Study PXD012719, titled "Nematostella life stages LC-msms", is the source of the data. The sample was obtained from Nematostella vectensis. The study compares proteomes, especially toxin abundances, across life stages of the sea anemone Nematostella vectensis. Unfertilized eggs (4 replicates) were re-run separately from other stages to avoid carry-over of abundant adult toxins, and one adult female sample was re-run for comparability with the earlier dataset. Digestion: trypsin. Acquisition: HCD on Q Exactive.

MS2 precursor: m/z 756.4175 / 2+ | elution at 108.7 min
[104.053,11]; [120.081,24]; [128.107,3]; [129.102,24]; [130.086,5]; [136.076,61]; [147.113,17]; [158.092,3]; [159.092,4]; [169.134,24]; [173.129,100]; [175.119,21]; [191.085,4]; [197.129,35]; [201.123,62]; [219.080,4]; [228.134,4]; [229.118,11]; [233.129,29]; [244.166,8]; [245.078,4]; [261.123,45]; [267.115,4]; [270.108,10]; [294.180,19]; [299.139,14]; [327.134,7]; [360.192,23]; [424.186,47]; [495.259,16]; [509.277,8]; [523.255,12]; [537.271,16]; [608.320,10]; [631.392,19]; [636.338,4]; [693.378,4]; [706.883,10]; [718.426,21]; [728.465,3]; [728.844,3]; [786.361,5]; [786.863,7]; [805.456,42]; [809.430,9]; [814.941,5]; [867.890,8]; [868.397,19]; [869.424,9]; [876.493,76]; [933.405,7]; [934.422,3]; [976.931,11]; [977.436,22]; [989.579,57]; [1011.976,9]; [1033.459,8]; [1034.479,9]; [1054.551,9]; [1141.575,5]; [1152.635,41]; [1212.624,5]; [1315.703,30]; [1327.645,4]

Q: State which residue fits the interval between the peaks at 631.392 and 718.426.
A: Difference 87.034, in line with serine (S) (residue mass 87.032).

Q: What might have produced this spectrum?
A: VPYYLASSPVLFR
Confidence in the match: high, 99%
Alternative assignments: nothing close

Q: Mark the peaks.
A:
Imm-F: 120.081
Imm-Y: 136.076
y1-NH3: 158.092
a2: 169.134
y1: 175.119
b2: 197.129
internal-PY-CO: 233.129
internal-PY: 261.123
internal-YY-CO: 299.139
internal-YY: 327.134
b3: 360.192
internal-PYY: 424.186
a4: 495.259
b4: 523.255
internal-PYYL: 537.271
y5: 631.392
b5: 636.338
y12²⁺: 706.883
y6: 718.426
y7: 805.456
y8: 876.493
y9: 989.579
y10: 1152.635
y11: 1315.703

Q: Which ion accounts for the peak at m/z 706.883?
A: m/z 706.883 is assigned as y12²⁺, that is, the last 12 residues (PYYLASSPVLFR), charge 2+.